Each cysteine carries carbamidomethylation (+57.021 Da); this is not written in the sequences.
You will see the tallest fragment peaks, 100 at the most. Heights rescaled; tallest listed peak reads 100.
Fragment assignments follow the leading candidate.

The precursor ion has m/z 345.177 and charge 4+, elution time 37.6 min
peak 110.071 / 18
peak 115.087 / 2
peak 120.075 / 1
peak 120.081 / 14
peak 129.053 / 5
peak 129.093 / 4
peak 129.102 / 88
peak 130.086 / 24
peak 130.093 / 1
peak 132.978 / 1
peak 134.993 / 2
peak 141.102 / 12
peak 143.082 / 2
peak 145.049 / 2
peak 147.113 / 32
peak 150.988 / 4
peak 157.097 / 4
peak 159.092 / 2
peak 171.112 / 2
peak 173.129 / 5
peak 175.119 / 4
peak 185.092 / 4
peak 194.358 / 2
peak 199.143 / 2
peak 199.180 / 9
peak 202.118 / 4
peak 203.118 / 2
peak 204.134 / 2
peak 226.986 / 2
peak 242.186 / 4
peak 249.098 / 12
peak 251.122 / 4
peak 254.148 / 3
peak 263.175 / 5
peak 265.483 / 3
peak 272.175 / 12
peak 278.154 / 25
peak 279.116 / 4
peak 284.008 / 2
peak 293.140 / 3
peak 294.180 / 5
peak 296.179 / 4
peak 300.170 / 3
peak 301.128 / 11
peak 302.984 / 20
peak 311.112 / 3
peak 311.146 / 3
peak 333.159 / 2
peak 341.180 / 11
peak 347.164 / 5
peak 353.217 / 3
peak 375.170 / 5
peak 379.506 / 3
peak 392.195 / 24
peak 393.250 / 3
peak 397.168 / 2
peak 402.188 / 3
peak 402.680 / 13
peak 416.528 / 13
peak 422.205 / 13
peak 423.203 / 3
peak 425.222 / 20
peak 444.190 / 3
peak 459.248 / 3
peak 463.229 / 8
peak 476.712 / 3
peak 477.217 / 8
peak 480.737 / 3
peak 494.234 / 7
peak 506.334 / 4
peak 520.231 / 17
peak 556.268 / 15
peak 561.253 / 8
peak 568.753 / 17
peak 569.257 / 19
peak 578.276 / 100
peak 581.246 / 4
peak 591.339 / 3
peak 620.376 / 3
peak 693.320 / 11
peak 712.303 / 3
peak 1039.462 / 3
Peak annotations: 129.102 y1-H2O, 147.113 y1, 278.154 y2, 130.086 y1-NH3, 425.222 y3, 569.257 y9++ 13C, 110.071 imm H, 520.231 y8++, 568.753 y9++, 556.268 y4, 120.081 imm F, 422.205 y10+++, 402.680 y6-NH3++, 693.320 y5, 347.164 y5++, 581.246 internal-PSMQH, 242.186 b2, 379.506 y9+++, 476.712 y7++, 444.190 internal-PSMQ, 397.168 internal-MQH
Match: LKPSMQHMFMK
How sure: secure, 99%
Modifications: none | Monoisotopic mass: 1376.6767 Da | Intensity explained: 47% | Bonds covered: 9 of 10 | From protein: Mitotic checkpoint serine/threonine-protein kinase BUB1 (BUB1, O43683) | Residues: 841-851 | Precursor neutral mass: 1376.679 Da | Order taken from the database: M5-Q6

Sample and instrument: Sample source (organism): Homo sapiens. Digested with trypsin. Method used for fragmentation: HCD.